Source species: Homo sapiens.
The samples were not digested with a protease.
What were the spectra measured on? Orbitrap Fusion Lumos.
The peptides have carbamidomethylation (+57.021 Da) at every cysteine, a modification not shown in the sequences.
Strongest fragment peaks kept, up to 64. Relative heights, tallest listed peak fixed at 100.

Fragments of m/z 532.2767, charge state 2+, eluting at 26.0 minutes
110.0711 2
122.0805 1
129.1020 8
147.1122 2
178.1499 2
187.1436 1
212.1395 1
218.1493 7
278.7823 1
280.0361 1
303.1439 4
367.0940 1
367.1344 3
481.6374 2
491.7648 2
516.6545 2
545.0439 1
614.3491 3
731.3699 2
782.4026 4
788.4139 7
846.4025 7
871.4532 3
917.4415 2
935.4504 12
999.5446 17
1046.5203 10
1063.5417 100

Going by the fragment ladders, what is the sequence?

In neutral form, the 2+ precursor at m/z 532.2767 has a mass of 1062.539 Da.

y series, C-terminal end first, starting from the mass of water plus a proton (19.018):
y1 147.1122: +128.0944 = K
y2 218.1493: +71.0371 = A
y? 614.3491: +396.1998 = a stretch that the mass alone does not identify
y? 788.4139: +174.0648 = possibly S + S
y? 935.4504: +147.0365 = M(+15.99)
What is left from the last y ion to MH+: 128.10 = K

b series, read from the N-terminus, beginning at a proton (1.007):
b? 731.3699: +730.3626 = a stretch that the mass alone does not identify
b? 846.4025: +115.0326 = D
b? 917.4415: +71.0390 = A
From the final b ion to the full peptide (MH+, water subtracted): 128.09 = K

b 731.3699 plus y 614.3491 differs from the neutral mass plus two protons by 281.17 = a stretch that the mass alone does not identify

Together the steps give KM(ox)[174.0648 Da][281.17 Da]DAK, with each open stretch written as its mass.

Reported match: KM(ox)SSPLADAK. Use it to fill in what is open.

SS weighs 174.064, for the gap of 174.0648.
PLA weighs 281.174, for the gap of 281.17.
Peptide mass: 1062.538 Da (calculated).

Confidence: 99%
Annotated peaks:
m/z 147.1122: y1
m/z 218.1493: y2
m/z 614.3491: y6
m/z 788.4139: y8
m/z 935.4504: y9
m/z 731.3699: b7
m/z 846.4025: b8
m/z 917.4415: b9
m/z 129.1020: y1-H2O
m/z 871.4532: y9-CH4SO
m/z 212.1395: b2-CH4SO
m/z 782.4026: b8-CH4SO
m/z 1063.5417: parent